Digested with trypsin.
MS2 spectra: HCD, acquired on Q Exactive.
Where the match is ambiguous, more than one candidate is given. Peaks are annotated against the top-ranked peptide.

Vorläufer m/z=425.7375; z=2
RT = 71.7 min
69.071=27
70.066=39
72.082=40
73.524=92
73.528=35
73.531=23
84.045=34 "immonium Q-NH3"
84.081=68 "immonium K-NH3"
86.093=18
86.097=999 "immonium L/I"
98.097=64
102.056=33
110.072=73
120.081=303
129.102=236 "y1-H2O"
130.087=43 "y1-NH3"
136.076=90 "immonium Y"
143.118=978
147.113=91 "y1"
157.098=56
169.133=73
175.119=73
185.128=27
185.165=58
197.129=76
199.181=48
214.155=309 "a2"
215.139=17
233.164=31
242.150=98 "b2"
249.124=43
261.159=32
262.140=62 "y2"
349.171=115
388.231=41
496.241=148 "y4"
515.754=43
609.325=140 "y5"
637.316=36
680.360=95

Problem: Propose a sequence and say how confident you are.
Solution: QILYADK (confidence 90%)

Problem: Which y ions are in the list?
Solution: y1, y2, y4 and y5.